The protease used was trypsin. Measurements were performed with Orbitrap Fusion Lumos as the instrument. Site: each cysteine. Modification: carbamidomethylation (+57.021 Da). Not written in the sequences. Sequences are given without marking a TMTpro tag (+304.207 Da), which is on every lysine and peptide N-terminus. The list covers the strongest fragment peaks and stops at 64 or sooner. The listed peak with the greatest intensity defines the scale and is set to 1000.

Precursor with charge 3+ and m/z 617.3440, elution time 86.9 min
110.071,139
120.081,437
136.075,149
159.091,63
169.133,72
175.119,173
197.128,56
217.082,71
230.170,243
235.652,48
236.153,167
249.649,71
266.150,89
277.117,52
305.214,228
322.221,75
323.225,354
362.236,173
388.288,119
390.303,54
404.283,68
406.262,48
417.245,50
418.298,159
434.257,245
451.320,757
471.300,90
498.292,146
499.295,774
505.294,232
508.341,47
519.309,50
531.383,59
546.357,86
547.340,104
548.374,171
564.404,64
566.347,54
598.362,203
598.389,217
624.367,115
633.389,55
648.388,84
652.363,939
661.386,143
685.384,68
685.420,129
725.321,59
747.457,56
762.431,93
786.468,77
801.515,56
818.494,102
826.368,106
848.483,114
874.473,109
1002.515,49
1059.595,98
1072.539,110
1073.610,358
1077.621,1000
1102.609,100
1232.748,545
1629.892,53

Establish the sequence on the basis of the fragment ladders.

The precursor ion at m/z 617.3440 carries charge 3+, so its neutral mass is 1849.010 Da.

y ions, from the C-terminus, starting at water plus a proton (19.018):
y1 451.320: +432.302 = K(+304.21)
y2 598.389: +147.069 = F
y3 685.420: +87.031 = S
y4 786.468: +101.048 = T
Delta (MH+ - last y): 1063.55 = an unassigned stretch

With a proton (1.007) as the starting point, the b ladder from the N-terminus reads:
b1 434.257: +433.250 = E with the terminal +304.21
b2 505.294: +71.037 = A
b3 652.363: +147.069 = F
b5 848.483: +196.120 = possibly P + V (order not shown)

From b 848.483, y 786.468 and the neutral mass: 216.07 = possibly D + T, or E + S (order not shown)

Putting the steps together: EAF[196.120 Da][216.07 Da]TSFK. This is not a full sequence.

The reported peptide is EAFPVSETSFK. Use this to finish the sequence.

The gap of 196.120 is PV, calculated 196.121.
The gap of 216.07 is SE, calculated 216.075.
Peptide mass: 1849.012 Da (calculated).

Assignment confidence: 99%
Peak labels: y1 +K at 451.320, y2 +F at 598.389, y3 +S at 685.420, y4 +T at 786.468, b1 +E at 434.257, b2 +A at 505.294, b3 +F at 652.363, b5 +PV at 848.483, a1 at 406.262, a3 at 624.367, Imm-F at 120.081, whole tag at 305.214
Probably mixed in: EINTFLTSGNYER, charge 3, m/z 616.65; its peaks: y1 at 175.119, b2 at 547.340, b3 at 661.386, y6 at 725.321, b4 at 762.431, y7 at 826.368